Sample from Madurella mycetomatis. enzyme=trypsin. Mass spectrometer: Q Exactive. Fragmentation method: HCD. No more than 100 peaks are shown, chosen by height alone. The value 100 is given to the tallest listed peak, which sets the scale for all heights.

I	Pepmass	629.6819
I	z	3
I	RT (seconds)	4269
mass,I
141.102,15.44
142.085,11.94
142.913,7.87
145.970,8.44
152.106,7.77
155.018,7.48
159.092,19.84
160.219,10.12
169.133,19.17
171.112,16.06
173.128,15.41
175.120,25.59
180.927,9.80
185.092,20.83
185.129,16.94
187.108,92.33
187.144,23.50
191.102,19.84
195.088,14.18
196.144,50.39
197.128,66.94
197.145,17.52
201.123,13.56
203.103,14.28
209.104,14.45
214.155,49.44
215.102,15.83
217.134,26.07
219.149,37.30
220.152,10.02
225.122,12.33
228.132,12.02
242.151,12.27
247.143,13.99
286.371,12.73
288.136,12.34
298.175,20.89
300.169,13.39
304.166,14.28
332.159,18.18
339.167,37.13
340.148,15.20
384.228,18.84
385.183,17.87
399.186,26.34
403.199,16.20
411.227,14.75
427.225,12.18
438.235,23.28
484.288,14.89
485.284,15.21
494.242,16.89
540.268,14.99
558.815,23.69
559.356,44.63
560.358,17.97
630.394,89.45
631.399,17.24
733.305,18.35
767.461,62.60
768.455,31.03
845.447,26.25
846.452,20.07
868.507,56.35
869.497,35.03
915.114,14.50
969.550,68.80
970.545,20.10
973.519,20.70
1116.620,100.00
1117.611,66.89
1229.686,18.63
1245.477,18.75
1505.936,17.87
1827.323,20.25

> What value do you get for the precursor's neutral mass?
Using (m/z − 1.00728) × 3, the mass is 1886.024 Da.

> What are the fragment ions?
y1 +R = 175.12, y5 = 559.36, y7 +HA = 767.46, y7++ = 384.23, y8 +T = 868.51, y9 +T = 969.55, y9++ = 485.28, y10 +F = 1116.62, y10++ = 558.82, y11 +I = 1229.69, b2 +QI = 242.15, b2-NH3 = 225.12, b3-H2O = 339.17, b3-NH3 = 340.15, b4-H2O = 438.24, b5-NH3 = 540.27, a2 = 214.16, y5 M+1 = 560.36, y9 M+1 = 970.55

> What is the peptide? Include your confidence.
QIDVTTIFTTHATLLGR
Confidence: secure, 99%

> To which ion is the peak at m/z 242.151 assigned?
The ion observed at m/z 242.151 is b2. It represents the first 2 residues (QI), charge 1+.

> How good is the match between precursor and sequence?
The error is -1.2 ppm relative to the theoretical m/z of 629.6827.

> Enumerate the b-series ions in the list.
b2.

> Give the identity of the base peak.
Assignment for m/z 1116.620: y10, i.e. the last 10 residues (FTTHATLLGR), charge 1+.